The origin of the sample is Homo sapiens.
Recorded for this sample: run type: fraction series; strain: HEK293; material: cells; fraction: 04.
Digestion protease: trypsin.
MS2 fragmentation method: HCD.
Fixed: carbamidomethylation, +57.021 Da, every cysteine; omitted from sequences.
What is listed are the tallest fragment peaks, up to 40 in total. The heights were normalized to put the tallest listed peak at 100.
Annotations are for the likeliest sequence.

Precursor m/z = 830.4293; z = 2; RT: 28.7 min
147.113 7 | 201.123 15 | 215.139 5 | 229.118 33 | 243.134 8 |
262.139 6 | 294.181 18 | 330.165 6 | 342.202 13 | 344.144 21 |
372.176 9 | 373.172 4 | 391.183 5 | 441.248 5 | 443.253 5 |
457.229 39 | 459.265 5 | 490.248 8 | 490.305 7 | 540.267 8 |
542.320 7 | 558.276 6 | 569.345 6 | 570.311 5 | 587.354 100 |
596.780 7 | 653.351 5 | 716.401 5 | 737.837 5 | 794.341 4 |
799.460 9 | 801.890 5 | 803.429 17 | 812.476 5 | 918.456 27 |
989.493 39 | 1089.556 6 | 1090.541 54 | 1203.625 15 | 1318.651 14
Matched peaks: 147.11 y1 +K, 294.18 y2 +F, 490.31 y4 +PV, 587.35 y5 +P, 716.40 y6 +Q(+0.98), 803.43 y7 +S, 918.46 y8 +D, 989.49 y9 +A, 1090.54 y10 +T, 1203.63 y11 +L, 1318.65 y12 +D, 229.12 b2 +LD, 342.20 b3 +L, 457.23 b4 +D, 570.31 b5 +L, 653.35 b6-18, 201.12 a2, 542.32 a5, 215.14 int LT, 330.17 int DLT, 344.14 int DLD, 441.25 int PPVF, 443.25 int LDLT
Best hit: LDLDLTADSQ(+0.98)PPVFK (confidence 99%)
Mods: deamidation on Q10; Calculated mass: 1658.8403 Da; Mass error: +2.2 ppm; Cleavages seen: 12 of 14; Protein match: Transcription intermediary factor 1-beta (TRIM28, Q13263); Residues: 493-507; Taxon: Homo sapiens; Observed mass: 1658.844 Da; Order not shown by the fragments: L1-D2, P12-V13